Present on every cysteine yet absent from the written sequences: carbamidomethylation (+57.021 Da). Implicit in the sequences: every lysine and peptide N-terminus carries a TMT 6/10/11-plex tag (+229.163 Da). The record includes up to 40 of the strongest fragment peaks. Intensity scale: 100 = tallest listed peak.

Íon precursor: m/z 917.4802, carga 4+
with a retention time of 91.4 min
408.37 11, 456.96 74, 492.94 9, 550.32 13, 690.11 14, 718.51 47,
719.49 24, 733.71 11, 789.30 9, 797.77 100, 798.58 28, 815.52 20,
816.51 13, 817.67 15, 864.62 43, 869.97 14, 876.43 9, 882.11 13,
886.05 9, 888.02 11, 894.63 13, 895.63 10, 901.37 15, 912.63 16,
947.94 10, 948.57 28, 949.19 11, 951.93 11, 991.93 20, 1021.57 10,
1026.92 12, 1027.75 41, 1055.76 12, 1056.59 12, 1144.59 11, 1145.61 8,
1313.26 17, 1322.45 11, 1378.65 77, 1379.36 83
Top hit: CAVGPNRPPTVSQPGFSAGPSSSSSLPPPASSK
Match probability: 90%
Other candidates: none found
Theoretical neutral mass: 3665.8877 Da
Mass error: +1.1 ppm
Matched intensity: 55%
Precursor neutral mass: 3665.892 Da
Residues the ladder does not order: C1-R7, P8-V11, P14-F16, P20-L26, P29-A30, S31-K33
Matched peaks: y(6)^2 = 408.37, y(7)^2 = 456.96, b(7)^2 = 492.94, y(3) = 550.32, b(11)^2 = 690.11, y(5) = 718.51, y(5) M+1 = 719.49, b(12)^2 = 733.71, b(13)^2 = 797.77, y(6) = 815.52, y(6) M+1 = 816.51, y(7)-H2O = 894.63, y(7)-H2O M+1 = 895.63, y(7) = 912.63, b(16)^2 = 947.94, b(17)^2 = 991.93, b(18)^2 = 1026.92, b(19)^2 = 1055.76, b(11) or b(26)^2 = 1378.65

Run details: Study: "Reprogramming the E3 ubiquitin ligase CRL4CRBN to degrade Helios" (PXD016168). Species of origin: Homo sapiens. Conditions of this sample: run type: fraction series; strain: Jurkat; material: cells; health: T-cell acute lymphoblastic leukemia cell line; time: 4 hours; tmt channels: vehicle (DMSO) x3, ALV1 1 µM, ALV2 1 µM; fraction: 10. Cleaved with trypsin. Tandem mass spectra were obtained on Orbitrap Fusion Lumos by means of CID fragmentation. Fragment masses are of low resolution, good to about 0.5 m/z.